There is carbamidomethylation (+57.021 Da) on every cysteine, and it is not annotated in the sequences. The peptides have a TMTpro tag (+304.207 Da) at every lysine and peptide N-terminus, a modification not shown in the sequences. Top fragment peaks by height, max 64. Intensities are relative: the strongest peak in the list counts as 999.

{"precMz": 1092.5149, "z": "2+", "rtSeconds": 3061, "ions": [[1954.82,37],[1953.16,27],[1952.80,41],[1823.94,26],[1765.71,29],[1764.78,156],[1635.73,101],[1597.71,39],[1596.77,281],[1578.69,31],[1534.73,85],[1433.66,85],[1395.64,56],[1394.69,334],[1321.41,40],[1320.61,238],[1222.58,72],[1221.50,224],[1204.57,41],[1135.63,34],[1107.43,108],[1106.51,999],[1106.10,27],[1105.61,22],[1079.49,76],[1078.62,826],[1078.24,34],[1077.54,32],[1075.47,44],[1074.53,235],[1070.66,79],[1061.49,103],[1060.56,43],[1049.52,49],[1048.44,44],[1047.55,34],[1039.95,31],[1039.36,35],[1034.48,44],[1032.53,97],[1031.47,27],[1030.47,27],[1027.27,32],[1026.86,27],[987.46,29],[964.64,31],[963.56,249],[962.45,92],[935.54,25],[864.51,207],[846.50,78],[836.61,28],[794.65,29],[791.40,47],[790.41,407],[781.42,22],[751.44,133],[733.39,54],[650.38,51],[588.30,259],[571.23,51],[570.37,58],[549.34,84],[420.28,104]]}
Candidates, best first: {"DETTIVDGSGDSDQVQ(deam)GR": "probable"}
Modified residues: deamidation on Q16
Molecular formula: C81[13C]7H143N23[15N]2O39
Precursor error: +0.1 ppm
Share of listed intensity explained: 83%
Backbone bonds with an ion: 13 of 17
Source protein: Chaperonin GroEL (groEL, A0A291QB28)
Location: 326-343
Organism: Streptomyces formicae
Fragment assignments:
420.28 → b1
549.34 → b2
570.37 → y5-H2O
588.30 → y5
650.38 → b3
733.39 → b4-H2O
751.44 → b4
790.41 → y7
791.40 → y7 isotope
836.61 → a5
846.50 → b5-H2O
864.51 → b5
935.54 → a6
962.45 → y9
963.56 → b6
964.64 → b6 isotope
1031.47 → y10-H2O
1032.53 → y10-NH3
1049.52 → y10
1060.56 → b7-H2O
1078.62 → b7
1079.49 → b7 isotope
1106.51 → y11
1107.43 → y11 isotope
1135.63 → b8
1221.50 → y12
1320.61 → y13
1394.69 → b11
1395.64 → b11 isotope
1433.66 → y14
1534.73 → y15
1578.69 → b13-H2O
1596.77 → b13
1597.71 → b13 isotope
1635.73 → y16
1764.78 → y17
1765.71 → y17 isotope
1823.94 → b15
1952.80 → b16

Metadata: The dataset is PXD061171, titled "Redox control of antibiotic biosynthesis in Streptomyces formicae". Taxonomy: Streptomyces formicae. The proteins underwent trypsin digestion. Spectra from Orbitrap Eclipse, fragmentation method CID. Fragment tolerance: 0.5 m/z.